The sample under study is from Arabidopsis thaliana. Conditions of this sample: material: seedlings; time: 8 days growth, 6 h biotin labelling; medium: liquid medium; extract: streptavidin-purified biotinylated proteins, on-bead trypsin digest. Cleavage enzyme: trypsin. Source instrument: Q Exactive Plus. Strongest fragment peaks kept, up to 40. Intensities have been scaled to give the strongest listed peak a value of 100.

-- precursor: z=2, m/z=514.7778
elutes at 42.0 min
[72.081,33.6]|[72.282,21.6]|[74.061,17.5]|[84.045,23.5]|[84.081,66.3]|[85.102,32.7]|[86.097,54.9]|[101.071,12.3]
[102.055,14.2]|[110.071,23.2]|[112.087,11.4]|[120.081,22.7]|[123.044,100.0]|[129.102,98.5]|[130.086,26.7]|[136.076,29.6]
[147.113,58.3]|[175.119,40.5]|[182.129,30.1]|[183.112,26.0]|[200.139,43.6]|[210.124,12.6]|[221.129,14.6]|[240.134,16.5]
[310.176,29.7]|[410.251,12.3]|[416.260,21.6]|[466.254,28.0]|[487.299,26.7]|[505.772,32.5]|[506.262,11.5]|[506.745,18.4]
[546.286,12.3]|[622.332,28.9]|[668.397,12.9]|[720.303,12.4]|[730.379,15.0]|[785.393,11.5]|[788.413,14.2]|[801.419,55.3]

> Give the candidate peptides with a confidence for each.
QVANEAGALR 0.99

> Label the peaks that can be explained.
[(175.119, "y1 +R"), (416.260, "y4 +GAL"), (487.299, "y5 +A"), (730.379, "y7 +NE"), (801.419, "y8 +A"), (210.124, "b2-H2O"), (101.071, "a1"), (200.139, "a2"), (505.772, "precursor-H2O(2+)"), (506.262, "precursor-NH3(2+)"), (72.081, "Imm-V"), (84.045, "Imm-E-H2O"), (86.097, "Imm-L/I"), (102.055, "Imm-E"), (112.087, "Imm-R-NH3")]

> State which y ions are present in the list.
y1, y4, y5, y7 and y8.

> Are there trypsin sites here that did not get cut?
No.

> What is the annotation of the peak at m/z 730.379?
It is y7 at m/z 730.379: the last 7 residues (NEAGALR), charge 1+.